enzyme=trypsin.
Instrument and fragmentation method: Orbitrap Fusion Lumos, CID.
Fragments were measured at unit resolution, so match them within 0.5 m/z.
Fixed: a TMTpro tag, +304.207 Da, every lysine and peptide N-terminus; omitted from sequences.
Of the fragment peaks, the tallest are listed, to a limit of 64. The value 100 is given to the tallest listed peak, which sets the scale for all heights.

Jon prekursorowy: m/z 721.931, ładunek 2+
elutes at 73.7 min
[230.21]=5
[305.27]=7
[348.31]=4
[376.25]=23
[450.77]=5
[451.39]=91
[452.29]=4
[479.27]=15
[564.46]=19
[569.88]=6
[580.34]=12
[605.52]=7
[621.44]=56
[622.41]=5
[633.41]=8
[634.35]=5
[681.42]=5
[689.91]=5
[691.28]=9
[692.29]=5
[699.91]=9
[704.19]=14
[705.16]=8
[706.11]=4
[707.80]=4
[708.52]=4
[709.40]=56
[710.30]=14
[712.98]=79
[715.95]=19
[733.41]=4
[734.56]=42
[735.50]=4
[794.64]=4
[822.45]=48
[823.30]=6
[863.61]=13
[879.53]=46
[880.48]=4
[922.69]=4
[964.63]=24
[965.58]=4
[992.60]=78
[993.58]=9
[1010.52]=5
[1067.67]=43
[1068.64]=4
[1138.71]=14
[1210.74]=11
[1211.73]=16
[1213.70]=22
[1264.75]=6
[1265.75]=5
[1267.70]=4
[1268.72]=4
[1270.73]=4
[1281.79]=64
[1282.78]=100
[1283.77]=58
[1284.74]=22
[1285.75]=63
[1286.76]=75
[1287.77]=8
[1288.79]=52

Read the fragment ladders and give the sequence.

The uncharged mass of the precursor at m/z 721.931 (2+) is 1441.847 Da.

y series (read from the C-terminus; start 19.018, water plus a proton):
y1 451.39: +432.37 = K(+304.21)
y2 564.46: +113.07 = L/I
y3 621.44: +56.98 = G
y4 734.56: +113.12 = L/I
y5 863.61: +129.05 = E
y6 964.63: +101.02 = T
y7 1067.67: +103.04 = C
The whole peptide (MH+) lies 375.18 above the last y ion, matching A with the terminal +304.21

Series: b; read from: N-terminus; start: a proton (1.007):
b1 376.25: +375.24 = A with the terminal +304.21
b2 479.27: +103.02 = C
b3 580.34: +101.07 = T
b4 709.40: +129.06 = E
b5 822.45: +113.05 = L/I
b6 879.53: +57.08 = G
b7 992.60: +113.07 = L/I
MH+ less water exceeds the last b ion by 432.24, corresponding to K(+304.21)

Result: ACTELGIK, 1441.846 Da (calculated). Note that the steps do not separate L from I.

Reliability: 99%
Assigned peaks:
348.31	a(1)
376.25	b(1)
451.39	y(1)
452.29	y(1) 13C
479.27	b(2)
564.46	y(2)
580.34	b(3)
621.44	y(3)
622.41	y(3) 13C
681.42	a(4)
691.28	b(4)-18
692.29	b(4)-18 13C
709.40	b(4)
710.30	b(4) 13C
712.98	parent-18^2
734.56	y(4)
735.50	y(4) 13C
822.45	b(5)
823.30	b(5) 13C
863.61	y(5)
879.53	b(6)
880.48	b(6) 13C
964.63	y(6)
965.58	y(6) 13C
992.60	b(7)
993.58	b(7) 13C
1067.67	y(7)
1068.64	y(7) 13C